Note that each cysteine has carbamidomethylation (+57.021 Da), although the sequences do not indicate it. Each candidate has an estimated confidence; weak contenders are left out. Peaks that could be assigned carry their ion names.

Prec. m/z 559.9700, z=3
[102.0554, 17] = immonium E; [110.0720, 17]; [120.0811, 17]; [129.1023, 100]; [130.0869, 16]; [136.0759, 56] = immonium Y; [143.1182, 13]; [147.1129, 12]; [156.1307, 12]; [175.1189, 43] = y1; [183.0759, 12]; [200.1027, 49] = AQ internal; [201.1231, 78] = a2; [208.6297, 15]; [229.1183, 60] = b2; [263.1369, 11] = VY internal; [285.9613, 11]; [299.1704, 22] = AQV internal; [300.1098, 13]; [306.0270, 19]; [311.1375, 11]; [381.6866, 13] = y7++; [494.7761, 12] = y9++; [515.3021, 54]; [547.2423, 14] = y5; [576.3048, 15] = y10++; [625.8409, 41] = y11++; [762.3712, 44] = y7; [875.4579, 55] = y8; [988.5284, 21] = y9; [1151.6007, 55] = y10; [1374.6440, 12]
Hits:
1. VEAQVYILSKEEGGR (0.90)
Modifications: none; Calculated monoisotopic mass: 1676.8733 Da; Explained intensity: 64%; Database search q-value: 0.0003; Species: Homo sapiens; Observed mass: 1676.888 Da

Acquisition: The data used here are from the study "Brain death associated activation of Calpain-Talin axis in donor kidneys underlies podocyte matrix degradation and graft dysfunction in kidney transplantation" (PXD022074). Sampled organism(s): Homo sapiens. Digestion enzyme: trypsin. The mass spectrometer used for acquisition was Q Exactive HF.